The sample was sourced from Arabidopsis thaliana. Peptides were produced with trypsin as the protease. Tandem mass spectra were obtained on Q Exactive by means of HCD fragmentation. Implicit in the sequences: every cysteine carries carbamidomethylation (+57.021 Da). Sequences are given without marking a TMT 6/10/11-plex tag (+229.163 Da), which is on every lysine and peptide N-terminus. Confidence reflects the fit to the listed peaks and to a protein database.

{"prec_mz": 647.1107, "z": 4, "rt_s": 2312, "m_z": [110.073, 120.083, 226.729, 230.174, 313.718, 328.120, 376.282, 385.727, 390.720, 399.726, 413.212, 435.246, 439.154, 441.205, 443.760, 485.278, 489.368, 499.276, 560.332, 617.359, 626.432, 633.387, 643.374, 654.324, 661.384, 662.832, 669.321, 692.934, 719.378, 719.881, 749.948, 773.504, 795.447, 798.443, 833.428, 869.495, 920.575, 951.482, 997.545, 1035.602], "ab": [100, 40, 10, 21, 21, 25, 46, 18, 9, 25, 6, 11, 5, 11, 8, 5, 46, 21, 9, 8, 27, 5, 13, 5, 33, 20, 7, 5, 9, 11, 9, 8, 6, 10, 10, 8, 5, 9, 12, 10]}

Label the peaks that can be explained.
110.073 is immonium H; 120.083 is immonium F; 230.174 is tag ion; 313.718 is y3 2+; 328.120 is int(PDD); 376.282 is y1; 390.720 is b5-H2O 2+; 399.726 is b5 2+; 435.246 is b6 2+; 441.205 is int(PDDL); 489.368 is y2; 499.276 is b7 2+; 560.332 is b3; 626.432 is y3; 633.387 is a4; 643.374 is b4-H2O; 654.324 is b10-NH3 2+; 661.384 is b4; 662.832 is b10 2+; 669.321 is int(PDDLID); 719.378 is b11 2+; 719.881 is b11 2+ M+1; 773.504 is y4; 798.443 is b5; 833.428 is b13 2+; 920.575 is y5; 997.545 is b7; 1035.602 is y6

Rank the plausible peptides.
TQTTHAQPDDLIDFFHLK (near certain)

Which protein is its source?
Coatomer subunit beta-1 (At4g31480, Q9SV21), residues 662 to 679 (other genes whose proteins hold it: 1).